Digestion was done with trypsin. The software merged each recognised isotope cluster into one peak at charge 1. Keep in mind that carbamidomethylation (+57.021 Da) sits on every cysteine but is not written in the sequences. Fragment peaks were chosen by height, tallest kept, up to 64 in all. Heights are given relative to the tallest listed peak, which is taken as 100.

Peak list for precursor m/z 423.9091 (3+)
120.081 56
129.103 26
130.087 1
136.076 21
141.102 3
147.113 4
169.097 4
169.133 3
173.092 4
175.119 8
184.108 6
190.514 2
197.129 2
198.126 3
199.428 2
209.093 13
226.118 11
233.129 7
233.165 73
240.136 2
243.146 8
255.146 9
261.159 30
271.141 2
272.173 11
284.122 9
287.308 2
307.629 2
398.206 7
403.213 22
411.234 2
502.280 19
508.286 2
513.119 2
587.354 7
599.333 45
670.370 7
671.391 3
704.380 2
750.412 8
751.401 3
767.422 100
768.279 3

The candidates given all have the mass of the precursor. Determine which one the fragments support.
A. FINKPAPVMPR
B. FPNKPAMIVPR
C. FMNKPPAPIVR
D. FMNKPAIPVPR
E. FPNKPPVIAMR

Candidate A.

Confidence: confident
Ions assigned: 120.081 [Imm-F], 141.102 [internal-PA-CO], 169.097 [internal-PA], 169.133 [internal-PV-CO], 175.119 [y1], 197.129 [internal-PV], 233.165 [a2], 243.146 [b2-H2O], 255.146 [y2-NH3], 261.159 [b2], 272.173 [y2], 403.213 [y3], 411.234 [internal-NKPA], 502.280 [y4], 599.333 [y5], 670.370 [y6], 671.391 [b6], 767.422 [y7]